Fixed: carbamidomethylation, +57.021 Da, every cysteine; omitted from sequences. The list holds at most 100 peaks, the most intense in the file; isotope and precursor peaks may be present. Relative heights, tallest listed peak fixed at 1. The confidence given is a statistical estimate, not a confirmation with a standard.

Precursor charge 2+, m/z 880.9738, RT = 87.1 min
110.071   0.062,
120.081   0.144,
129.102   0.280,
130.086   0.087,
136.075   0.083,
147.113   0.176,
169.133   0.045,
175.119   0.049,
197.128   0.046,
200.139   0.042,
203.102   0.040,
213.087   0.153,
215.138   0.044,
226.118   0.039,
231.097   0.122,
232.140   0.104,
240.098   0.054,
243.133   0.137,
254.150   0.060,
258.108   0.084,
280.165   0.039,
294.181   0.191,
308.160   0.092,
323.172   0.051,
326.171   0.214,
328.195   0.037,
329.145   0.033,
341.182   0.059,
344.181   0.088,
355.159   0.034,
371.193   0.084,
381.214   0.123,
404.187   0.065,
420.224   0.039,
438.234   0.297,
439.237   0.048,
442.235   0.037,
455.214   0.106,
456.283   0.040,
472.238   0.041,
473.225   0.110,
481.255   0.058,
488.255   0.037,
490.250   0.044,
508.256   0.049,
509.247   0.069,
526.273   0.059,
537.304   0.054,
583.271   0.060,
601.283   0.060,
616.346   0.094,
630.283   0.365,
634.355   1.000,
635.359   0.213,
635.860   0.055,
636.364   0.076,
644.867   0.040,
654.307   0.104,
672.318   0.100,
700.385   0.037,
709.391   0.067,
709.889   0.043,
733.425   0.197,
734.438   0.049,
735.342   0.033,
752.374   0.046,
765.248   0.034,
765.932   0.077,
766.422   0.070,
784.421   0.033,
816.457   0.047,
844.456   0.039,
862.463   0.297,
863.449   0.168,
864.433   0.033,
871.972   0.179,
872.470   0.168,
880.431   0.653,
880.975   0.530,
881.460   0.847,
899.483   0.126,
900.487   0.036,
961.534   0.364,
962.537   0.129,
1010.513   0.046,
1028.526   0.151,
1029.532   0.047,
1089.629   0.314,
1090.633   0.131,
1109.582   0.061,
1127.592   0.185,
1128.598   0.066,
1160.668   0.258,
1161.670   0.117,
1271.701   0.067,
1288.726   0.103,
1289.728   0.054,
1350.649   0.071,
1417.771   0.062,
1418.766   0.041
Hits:
1) ETLEQAKVEVPVGSFK - 0.99
Mods: none
Calculated monoisotopic mass: 1759.9356 Da
Precursor mass error: -1.5 ppm
Observed mass: 1759.933 Da
Order not fixed by the main ion series: none
Annotation: imm. F 120.081 | y1-H2O 129.102 | y1-NH3 130.086 | y1 147.113 | int. VP-CO 169.133 | int. VP 197.128 | int. AK 200.139 | a2 203.102 | b2-H2O 213.087 | int. TL 215.138 | b2 231.097 | int. EQ-H2O 240.098 | int. LE 243.133 | int. PVG 254.150 | int. EQ 258.108 | y2 294.181 | b3-H2O 326.171 | int. QAK 328.195 | int. EQA 329.145 | int. PVGS 341.182 | b3 344.181 | int. LEQ 371.193 | y3 381.214 | y4-H2O 420.224 | y4 438.234 | y4 iso1 439.237 | b4-H2O 455.214 | int. KVEV 456.283 | int. TLEQ 472.238 | b4 473.225 | y5 537.304 | b5-H2O 583.271 | b5 601.283 | y6-H2O 616.346 | y6 634.355 | y6 iso1 635.359 | y6 iso2 636.364 | y12++ 644.867 | b6-H2O 654.307 | b6 672.318 | y13-H2O++ 700.385 | y13++ 709.391 | y13++ iso1 709.889 | y7 733.425 | y14++ 765.932 | y15++ 816.457 | y8-H2O 844.456 | y8 862.463 | precursor-H2O++ 871.972 | precursor-H2O++ iso1 872.470 | precursor++ 880.975 | b8 899.483 | b8 iso1 900.487 | y9 961.534 | y9 iso1 962.537 | b9-H2O 1010.513 | b9 1028.526 | b9 iso1 1029.532 | y10 1089.629 | y10 iso1 1090.633 | b10-H2O 1109.582 | b10 1127.592 | b10 iso1 1128.598 | y11 1160.668 | y11 iso1 1161.670 | y12-NH3 1271.701 | y12 1288.726 | y12 iso1 1289.728 | y13 1417.771 | y13 iso1 1418.766

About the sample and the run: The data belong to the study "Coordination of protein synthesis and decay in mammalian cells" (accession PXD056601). Sample from Mus musculus. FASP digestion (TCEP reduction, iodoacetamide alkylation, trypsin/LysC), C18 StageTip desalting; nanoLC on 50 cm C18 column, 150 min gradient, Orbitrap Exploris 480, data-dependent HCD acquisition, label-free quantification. The digesting enzyme was trypsin. Precursors were fragmented using HCD; instrument: Orbitrap Exploris 480.